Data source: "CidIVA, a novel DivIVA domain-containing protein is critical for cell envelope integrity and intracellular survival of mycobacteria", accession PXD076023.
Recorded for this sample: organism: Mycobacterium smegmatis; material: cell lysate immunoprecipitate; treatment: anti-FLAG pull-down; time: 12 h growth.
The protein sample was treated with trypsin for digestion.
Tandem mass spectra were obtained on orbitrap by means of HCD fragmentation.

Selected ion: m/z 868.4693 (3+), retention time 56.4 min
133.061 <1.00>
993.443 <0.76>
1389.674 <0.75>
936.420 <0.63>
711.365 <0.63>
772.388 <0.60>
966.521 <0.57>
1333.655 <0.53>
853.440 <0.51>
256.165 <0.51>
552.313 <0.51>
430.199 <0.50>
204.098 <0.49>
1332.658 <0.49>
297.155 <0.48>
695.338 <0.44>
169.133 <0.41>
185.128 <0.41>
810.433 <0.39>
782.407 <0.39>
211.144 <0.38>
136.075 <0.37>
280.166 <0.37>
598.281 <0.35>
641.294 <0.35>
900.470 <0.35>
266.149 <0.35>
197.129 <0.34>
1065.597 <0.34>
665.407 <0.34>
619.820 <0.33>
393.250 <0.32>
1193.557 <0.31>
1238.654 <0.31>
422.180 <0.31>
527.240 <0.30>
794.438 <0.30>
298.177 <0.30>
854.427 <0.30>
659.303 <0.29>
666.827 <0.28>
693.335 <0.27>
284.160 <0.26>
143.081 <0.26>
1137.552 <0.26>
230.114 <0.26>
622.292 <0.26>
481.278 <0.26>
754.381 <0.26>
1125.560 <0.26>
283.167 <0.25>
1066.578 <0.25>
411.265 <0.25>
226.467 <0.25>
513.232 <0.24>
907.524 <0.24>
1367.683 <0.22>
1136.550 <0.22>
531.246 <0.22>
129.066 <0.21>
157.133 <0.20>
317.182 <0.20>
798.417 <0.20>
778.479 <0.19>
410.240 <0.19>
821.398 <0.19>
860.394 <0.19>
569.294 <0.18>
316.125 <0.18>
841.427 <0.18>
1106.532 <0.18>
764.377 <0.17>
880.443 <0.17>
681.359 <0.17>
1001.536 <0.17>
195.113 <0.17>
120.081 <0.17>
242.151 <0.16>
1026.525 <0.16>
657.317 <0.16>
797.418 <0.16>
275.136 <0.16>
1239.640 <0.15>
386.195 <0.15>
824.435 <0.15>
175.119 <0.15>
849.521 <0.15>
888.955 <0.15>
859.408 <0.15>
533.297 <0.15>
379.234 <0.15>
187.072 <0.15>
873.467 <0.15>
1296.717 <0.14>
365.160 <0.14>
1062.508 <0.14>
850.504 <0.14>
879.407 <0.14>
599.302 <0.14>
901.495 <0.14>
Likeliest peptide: AALPDGSAVAIVSGGNIEPAQLAAILAGG
Assignment confidence: 0.90
Mods: none
Monoisotopic mass: 2602.3966 Da
Error: -4.1 ppm
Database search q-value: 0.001
Identified fragments:
mz,ion
133.061,y2
143.081,b2
204.098,y3
256.165,b3
317.182,y4
782.407,b9
853.440,b10
966.521,b11
1065.597,b12